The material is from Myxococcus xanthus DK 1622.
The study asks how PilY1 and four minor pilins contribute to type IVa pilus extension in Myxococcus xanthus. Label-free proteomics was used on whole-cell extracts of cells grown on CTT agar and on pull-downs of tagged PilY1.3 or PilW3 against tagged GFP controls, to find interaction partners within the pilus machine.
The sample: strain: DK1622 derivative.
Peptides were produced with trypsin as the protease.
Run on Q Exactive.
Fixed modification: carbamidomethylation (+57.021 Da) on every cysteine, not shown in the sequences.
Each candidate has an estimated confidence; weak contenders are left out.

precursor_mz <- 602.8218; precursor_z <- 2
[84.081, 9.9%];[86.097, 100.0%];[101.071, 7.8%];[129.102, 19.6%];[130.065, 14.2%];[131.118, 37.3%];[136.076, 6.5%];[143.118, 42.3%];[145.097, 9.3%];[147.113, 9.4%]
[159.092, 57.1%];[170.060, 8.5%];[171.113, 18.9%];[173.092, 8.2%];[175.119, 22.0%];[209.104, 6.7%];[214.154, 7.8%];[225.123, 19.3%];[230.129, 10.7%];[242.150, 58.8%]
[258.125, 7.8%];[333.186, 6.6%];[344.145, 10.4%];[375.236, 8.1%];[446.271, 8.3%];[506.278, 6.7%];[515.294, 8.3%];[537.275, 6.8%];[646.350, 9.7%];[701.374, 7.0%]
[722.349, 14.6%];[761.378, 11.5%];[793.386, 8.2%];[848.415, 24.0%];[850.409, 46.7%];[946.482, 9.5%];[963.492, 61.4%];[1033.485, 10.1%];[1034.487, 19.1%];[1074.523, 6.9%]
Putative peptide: LQLGASEMTVR
Match confidence: 99%
Elemental formula: C50H89N15O17S
Precursor mass error: +0.7 ppm
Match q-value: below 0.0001
Protein's organism: Myxococcus xanthus
Observed mass: 1203.629 Da
Order not shown by the fragments: L1-Q2, S6-E7, T9-V10
Matched peaks:
immonium L/I 86.097
y9 963.492
b2 242.150
y8 850.409
y1 175.119
b2-NH3 225.123
y6 722.349
y7 793.386
y3 375.236
immonium Q 101.071
a2 214.154
y10-NH3 1074.523
y10-H2O²⁺ 537.275
y4 506.278
Apparently also in the isolation window: AVWSDAELASR [z=2] - b2 171.113, y3 333.186, y4 446.271, y6 646.350, y7 761.378, y8 848.415, y9 1034.487